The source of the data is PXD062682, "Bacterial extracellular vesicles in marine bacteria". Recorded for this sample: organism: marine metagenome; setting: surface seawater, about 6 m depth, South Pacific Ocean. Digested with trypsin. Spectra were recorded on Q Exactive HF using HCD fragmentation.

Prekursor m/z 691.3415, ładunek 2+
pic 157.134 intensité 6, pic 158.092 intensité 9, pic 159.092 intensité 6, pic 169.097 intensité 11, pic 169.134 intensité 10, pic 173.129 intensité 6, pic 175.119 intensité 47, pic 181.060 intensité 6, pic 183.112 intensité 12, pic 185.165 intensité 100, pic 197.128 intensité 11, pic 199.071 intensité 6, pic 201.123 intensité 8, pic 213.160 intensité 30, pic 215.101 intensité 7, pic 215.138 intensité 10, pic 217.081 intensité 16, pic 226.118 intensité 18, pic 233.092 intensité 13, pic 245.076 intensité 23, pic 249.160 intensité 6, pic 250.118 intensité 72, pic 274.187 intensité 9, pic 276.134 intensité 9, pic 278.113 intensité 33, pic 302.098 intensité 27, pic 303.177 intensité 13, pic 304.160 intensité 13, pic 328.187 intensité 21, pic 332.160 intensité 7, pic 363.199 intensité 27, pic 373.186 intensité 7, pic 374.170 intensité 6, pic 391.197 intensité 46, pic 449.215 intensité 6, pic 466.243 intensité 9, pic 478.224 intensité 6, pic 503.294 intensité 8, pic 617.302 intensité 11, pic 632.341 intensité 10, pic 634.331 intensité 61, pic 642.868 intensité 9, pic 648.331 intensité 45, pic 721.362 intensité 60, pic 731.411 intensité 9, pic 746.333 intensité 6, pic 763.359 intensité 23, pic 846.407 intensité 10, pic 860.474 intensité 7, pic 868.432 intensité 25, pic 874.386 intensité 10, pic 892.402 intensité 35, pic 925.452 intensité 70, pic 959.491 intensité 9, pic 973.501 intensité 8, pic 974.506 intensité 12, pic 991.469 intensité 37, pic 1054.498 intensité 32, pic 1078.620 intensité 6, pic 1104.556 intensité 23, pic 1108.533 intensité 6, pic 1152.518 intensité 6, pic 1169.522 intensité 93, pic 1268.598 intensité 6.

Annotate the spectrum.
[(158.09, "y1-NH3+"), (169.10, "int. PA"), (175.12, "y1+"), (185.17, "a2+"), (213.16, "b2+"), (215.10, "int. VD"), (217.08, "int. DE-CO"), (245.08, "int. DE"), (302.10, "int. DEG"), (303.18, "y3+"), (328.19, "b3+"), (332.16, "int. FSP"), (449.22, "y4-NH3+"), (466.24, "y4+"), (617.30, "y6-NH3+"), (634.33, "y6+"), (721.36, "y7+"), (868.43, "y8+"), (925.45, "y9+"), (1054.50, "y10+"), (1169.52, "y11+"), (1268.60, "y12+")]

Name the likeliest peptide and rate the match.
LVDEGFSPAYGAR
ID confidence: secure, 99%

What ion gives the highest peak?
m/z 185.165 is due to a2+, that is, the first 2 residues (LV), charge 1+, minus CO.

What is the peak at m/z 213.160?
The peak at m/z 213.160 comes from b2+, that is, the first 2 residues (LV), charge 1+.